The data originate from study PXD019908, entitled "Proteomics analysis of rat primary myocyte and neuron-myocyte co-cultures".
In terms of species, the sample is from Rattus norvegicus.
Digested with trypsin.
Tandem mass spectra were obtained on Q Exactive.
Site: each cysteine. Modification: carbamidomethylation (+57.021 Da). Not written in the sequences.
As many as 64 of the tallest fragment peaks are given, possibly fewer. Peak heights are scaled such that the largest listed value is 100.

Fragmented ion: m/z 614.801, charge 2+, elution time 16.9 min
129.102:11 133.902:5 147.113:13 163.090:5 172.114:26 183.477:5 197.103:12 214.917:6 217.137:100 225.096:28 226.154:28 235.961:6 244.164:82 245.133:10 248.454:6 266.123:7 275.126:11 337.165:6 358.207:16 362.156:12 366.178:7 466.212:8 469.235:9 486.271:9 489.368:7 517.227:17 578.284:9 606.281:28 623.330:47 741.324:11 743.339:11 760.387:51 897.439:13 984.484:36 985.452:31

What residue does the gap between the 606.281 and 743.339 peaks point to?
A residue mass of 137.059, that of histidine (H), matches the observed gap of 137.058.

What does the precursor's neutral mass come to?
It is 1227.587 Da, since (m/z − 1.00728) × 2 gives that value.

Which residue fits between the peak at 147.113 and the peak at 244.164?
Taking the difference yields 97.051, in agreement with proline (P), residue mass 97.053.

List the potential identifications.
MISHHHQNPK (prob. 99%)

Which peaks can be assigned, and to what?
y1-H2O 129.102
y1 147.113
internal-SH-CO 197.103
a2 217.137
internal-SH 225.096
y2-H2O 226.154
y2 244.164
b2 245.133
internal-HQ 266.123
internal-HH 275.126
y3 358.207
internal-SHH 362.156
y4-NH3 469.235
y4 486.271
internal-HHQN 517.227
a5 578.284
b5 606.281
y5 623.330
b6 743.339
y6 760.387
y7 897.439
y8 984.484
b8 985.452